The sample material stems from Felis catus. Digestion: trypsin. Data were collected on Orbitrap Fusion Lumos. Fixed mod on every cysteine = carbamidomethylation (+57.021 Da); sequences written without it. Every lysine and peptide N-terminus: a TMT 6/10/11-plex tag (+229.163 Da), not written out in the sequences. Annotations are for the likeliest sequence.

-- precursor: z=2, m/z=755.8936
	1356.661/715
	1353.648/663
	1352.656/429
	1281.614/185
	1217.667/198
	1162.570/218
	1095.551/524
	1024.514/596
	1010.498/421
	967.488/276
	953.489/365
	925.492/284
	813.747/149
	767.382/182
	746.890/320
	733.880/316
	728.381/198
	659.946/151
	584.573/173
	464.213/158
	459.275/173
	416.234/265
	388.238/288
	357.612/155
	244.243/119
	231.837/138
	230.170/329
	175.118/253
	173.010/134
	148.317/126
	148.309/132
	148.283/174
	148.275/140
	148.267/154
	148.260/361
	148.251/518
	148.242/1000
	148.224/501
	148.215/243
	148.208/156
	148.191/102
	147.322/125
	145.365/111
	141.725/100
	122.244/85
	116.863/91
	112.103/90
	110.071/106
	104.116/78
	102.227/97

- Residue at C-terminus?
  R (arginine).

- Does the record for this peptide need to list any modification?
  No, nothing to report.

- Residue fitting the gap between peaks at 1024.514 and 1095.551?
  The difference is 71.037, which corresponds to alanine (A), residue mass 71.037.

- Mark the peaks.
  y1 +R at 175.118, y11 at 967.488, y12 +G at 1024.514, y13 +A at 1095.551, b2 +GE at 416.234, b6 at 728.381, b9 +GPA at 953.489, b10 +G at 1010.498, b7-H2O at 767.382, a2 at 388.238, a3 at 459.275, a9 at 925.492, prec-H2O(2+) at 746.890, cleaved tag at 230.170

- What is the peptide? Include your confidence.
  {"GEAGPSGPAGPTGAR": "firm"}

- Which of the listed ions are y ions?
  y1, y11, y12 and y13.

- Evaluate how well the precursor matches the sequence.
  The calculated value is m/z 755.8942, and the resulting error is -0.8 ppm.